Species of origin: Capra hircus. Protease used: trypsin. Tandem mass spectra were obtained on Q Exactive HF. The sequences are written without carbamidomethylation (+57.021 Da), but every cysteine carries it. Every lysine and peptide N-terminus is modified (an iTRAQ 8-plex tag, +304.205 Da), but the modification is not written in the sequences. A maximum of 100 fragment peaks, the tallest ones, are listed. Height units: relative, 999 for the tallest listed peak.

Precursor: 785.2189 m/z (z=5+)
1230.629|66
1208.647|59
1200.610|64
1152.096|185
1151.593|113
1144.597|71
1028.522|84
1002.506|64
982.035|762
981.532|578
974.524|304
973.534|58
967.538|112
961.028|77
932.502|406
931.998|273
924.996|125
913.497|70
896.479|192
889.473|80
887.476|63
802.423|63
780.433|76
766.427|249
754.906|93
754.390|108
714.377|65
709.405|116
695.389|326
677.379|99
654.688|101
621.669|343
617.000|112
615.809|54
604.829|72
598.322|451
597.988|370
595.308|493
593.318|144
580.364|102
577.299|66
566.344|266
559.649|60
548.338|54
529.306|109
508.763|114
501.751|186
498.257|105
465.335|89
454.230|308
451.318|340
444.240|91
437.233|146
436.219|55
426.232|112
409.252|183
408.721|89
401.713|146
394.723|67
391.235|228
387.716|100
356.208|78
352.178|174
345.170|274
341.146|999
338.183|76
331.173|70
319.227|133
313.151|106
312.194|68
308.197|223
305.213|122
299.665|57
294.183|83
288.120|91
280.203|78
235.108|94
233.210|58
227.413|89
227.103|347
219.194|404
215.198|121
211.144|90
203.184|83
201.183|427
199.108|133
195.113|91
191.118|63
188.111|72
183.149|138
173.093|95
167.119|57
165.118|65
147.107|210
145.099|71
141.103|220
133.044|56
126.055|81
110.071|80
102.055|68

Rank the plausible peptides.
SHCIAEVEKDAIPENLPPLTADFAEDK
Certainty: 99%

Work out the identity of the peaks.
imm(E) = 102.055, imm(H) = 110.071, imm(C(cam)) = 133.044, internal-TAD = 288.120, internal-PLT-H2O = 294.183, intact tag = 305.213, internal-LPP = 308.197, internal-PLT = 312.194, internal-PEN = 341.146, b3 2+ = 345.170, b4 2+ = 401.713, b5 2+ = 437.233, y1 = 451.318, internal-IPEN = 454.230, internal-PLTAD = 498.257, b6 2+ = 501.751, b2 = 529.306, y2-H2O = 548.338, y2 = 566.344, b10 3+ = 593.318, internal-PPLTAD = 595.308, b8 2+ = 615.809, b11 3+ = 617.000, b12 3+ = 654.688, y3-H2O = 677.379, y3 = 695.389, y11 2+ = 754.390, y4 = 766.427, b4 = 802.423, b10 2+ = 889.473, y5-NH3 = 896.479, y5 = 913.497, b11 2+ = 924.996, y14 2+ = 932.502, b12 2+ = 981.532, b12 2+ iso1 = 982.035, b6 = 1002.506, y6 = 1028.522, b15 2+ = 1151.593, b15 2+ iso1 = 1152.096, y8 = 1200.610, b8 = 1230.629